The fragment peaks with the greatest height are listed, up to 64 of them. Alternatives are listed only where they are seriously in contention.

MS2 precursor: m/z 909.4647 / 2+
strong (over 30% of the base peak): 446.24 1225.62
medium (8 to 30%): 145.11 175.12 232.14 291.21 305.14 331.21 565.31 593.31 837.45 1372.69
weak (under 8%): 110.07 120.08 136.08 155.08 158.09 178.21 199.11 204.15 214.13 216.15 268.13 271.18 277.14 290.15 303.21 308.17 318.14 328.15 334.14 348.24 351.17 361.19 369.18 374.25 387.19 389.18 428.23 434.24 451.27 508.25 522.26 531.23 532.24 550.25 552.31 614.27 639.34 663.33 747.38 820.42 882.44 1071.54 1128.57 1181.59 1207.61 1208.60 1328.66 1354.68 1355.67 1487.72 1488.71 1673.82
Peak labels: 175.12 -> y1 | 451.27 -> y3 | 552.31 -> y4 | 639.34 -> y5 | 837.45 -> y7 | 1071.54 -> y9 | 1128.57 -> y10 | 1225.62 -> y11 | 1372.69 -> y12 | 1487.72 -> y13 | 232.14 -> b1 | 331.21 -> b2 | 446.24 -> b3 | 593.31 -> b4 | 747.38 -> b6 | 158.09 -> y1-NH3 | 271.18 -> y2-NH3 | 434.24 -> y3-NH3 | 820.42 -> y7-NH3 | 1207.61 -> y11-H2O | 1208.60 -> y11-NH3 | 1354.68 -> y12-H2O | 1355.67 -> y12-NH3 | 428.23 -> b3-H2O | 204.15 -> a1 | 303.21 -> a2 | 565.31 -> a4 | 155.08 -> int PG | 199.11 -> int PT | 318.14 -> int PGY | 387.19 -> int PTST | 389.18 -> int PGYA | 550.25 -> int PTSTY | 663.33 -> int PTSTYI | 120.08 -> imm. F | 136.08 -> imm. Y | 145.11 -> intact tag
Proposed peptide: (itraq4)-SVDFPGYAPTSTYIR, almost certain
Elemental formula: C81[13C]3H124N19[15N]O25
Calculated mass: 1816.9117 Da
Precursor error: +1.7 ppm
Bonds covered: 11 of 14
Taxon: Mus musculus

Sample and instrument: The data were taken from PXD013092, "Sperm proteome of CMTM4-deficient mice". The origin of the sample is Mus musculus. Experimental condition: material: sperm; itraq mix: Cmtm4 knockout and wild type. The digesting enzyme was trypsin. Which instrument? Q Exactive.